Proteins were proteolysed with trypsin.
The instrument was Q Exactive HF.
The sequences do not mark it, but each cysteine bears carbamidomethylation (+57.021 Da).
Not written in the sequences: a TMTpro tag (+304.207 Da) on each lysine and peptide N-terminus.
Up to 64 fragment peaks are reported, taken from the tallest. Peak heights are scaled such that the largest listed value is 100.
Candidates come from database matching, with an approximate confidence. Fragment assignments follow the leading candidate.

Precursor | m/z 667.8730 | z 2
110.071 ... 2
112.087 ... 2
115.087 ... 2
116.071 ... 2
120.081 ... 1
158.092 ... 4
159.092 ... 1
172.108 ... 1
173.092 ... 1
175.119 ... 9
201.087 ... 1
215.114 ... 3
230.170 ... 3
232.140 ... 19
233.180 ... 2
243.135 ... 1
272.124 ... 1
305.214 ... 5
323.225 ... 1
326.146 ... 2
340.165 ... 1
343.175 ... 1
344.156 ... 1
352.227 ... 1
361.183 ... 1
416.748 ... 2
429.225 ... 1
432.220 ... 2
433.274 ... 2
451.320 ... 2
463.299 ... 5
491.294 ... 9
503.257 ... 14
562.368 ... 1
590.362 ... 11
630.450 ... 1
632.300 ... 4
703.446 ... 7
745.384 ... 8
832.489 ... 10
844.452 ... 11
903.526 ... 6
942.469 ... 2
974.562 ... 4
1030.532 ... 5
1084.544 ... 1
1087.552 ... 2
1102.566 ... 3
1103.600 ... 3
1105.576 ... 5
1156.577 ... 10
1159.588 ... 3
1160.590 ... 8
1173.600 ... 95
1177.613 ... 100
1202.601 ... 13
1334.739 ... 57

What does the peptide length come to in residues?
Length: 9 residues.

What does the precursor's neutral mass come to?
It comes to 1333.731 Da, via (m/z − 1.00728) × 2.

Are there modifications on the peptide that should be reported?
No modification to report.

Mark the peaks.
y1+ (175.12) | y2+ (232.14) | y3+ (361.18) | y4+ (432.22) | y5+ (503.26) | y6+ (632.30) | y7+ (745.38) | y8+ (844.45) | b1+ (491.29) | b2+ (590.36) | b3+ (703.45) | b4+ (832.49) | b5+ (903.53) | b6+ (974.56) | b7+ (1103.60) | y1-NH3+ (158.09) | y2-NH3+ (215.11) | y3-H2O+ (343.18) | y3-NH3+ (344.16) | a1+ (463.30) | a2+ (562.37) | parent+ (1334.74) | internal EAA (272.12) | imm R-NH3 (112.09) | imm W (159.09) | cleaved tag (305.21)

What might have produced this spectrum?
WVIEAAEGR
P(correct): 0.99
Close rivals: nothing close

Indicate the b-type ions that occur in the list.
b1, b2, b3, b4, b5, b6 and b7.

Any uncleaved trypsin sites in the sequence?
It has none.

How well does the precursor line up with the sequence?
Compared with the calculated m/z (667.8730), the error amounts to 0.0 ppm.

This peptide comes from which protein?
Seizure 6-like protein 2 (Sez6l2, A6I9J3), residues 378 to 386 (other genes whose proteins hold it: 1).